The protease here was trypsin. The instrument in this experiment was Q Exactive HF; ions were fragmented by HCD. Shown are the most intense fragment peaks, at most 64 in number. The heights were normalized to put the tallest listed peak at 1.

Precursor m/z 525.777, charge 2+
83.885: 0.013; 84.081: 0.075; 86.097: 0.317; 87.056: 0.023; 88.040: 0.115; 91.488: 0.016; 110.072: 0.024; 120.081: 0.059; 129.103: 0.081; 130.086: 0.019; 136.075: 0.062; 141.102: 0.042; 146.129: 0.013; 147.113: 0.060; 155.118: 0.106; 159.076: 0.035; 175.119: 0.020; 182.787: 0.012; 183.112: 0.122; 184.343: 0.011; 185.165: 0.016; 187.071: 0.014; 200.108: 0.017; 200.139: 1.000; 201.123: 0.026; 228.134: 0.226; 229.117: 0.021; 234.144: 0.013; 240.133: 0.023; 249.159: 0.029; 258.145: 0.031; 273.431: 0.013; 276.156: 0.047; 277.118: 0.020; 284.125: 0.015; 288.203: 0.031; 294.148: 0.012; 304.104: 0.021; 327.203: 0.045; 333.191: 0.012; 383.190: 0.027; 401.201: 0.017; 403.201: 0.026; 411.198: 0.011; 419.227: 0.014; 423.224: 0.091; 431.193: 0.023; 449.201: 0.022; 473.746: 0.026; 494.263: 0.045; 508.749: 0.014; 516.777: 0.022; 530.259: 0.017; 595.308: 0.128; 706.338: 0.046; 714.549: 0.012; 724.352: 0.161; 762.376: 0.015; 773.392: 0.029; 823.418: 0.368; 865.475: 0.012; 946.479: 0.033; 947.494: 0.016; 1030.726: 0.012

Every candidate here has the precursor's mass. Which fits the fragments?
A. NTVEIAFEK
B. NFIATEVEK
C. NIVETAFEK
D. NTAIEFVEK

Option C, NIVETAFEK. b and y ions matched to peaks: 4 for A, 2 for B, 9 for C and 2 for D.

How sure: high
Annotated peaks: 200.139 a2+; 823.418 y7+; 86.097 imm. L/I; 228.134 b2+; 724.352 y6+; 595.308 y5+; 423.224 y3+; 129.103 y1-H2O+; 84.081 imm. K-NH3; 147.113 y1+; 120.081 imm. F; 276.156 y2+; 706.338 y6-H2O+; 327.203 b3+; 494.263 y4+; 258.145 y2-H2O+; 201.123 int. VE-CO; 87.056 a1+; 516.777 prec-H2O++; 449.201 int. ETAF; 229.117 int. VE; 277.118 int. FE; 130.086 y1-NH3+; 401.201 int. VETA